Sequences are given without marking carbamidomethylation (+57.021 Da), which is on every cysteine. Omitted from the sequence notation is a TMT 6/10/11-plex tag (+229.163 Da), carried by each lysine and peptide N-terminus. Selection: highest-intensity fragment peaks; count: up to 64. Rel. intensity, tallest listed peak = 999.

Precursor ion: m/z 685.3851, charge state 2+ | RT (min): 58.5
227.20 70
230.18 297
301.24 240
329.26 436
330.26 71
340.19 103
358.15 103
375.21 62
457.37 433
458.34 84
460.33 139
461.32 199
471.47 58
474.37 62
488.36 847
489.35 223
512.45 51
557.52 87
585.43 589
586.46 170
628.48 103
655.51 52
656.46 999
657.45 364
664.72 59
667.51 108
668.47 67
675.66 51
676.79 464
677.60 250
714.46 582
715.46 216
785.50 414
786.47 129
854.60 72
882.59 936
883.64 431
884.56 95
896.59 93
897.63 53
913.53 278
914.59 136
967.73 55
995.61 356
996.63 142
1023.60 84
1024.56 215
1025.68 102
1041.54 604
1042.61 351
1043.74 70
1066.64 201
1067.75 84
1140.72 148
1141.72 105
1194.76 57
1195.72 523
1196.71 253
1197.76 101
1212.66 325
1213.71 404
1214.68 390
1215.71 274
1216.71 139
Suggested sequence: VQQAPEIAER, 99%
Modifications: only the fixed ones
Chemical formula: C56[13C]4H101N16[15N]O19
Precursor error: -0.6 ppm
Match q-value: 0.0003
Source protein: Nitrilase-like (Synpcc7942_2358, Q31KN1)
Measured neutral mass: 1368.756 Da
Annotation:
* 301.24 = a1
* 329.26 = b1
* 358.15 = y3-NH3 or y6++
* 375.21 = y3
* 457.37 = b2
* 458.34 = b2 13C
* 488.36 = y4
* 489.35 = y4 13C
* 512.45 = y9-H2O++
* 557.52 = a3
* 585.43 = b3
* 586.46 = b3 13C
* 628.48 = a4
* 656.46 = b4
* 657.45 = b4 13C
* 676.79 = prec-H2O++
* 714.46 = y6
* 715.46 = y6 13C
* 785.50 = y7
* 786.47 = y7 13C
* 854.60 = a6
* 882.59 = b6
* 883.64 = b6 13C
* 896.59 = y8-NH3
* 897.63 = y8-NH3 13C
* 913.53 = y8
* 914.59 = y8 13C
* 967.73 = a7
* 995.61 = b7
* 996.63 = b7 13C
* 1023.60 = y9-H2O
* 1024.56 = y9-NH3
* 1025.68 = y9-NH3 13C
* 1041.54 = y9
* 1042.61 = y9 13C
* 1066.64 = b8
* 1067.75 = b8 13C
* 1195.72 = b9
* 1196.71 = b9 13C

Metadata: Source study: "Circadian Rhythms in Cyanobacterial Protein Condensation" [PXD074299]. Material from Synechococcus elongatus PCC 7942 = FACHB-805 was analysed. Conditions of this sample: strain: PCC 7942; time: dawn; extract: insoluble pellet fraction. Digestion: trypsin. Instrument: Orbitrap Fusion Lumos, CID. Expect fragment mass errors of up to 0.5 m/z.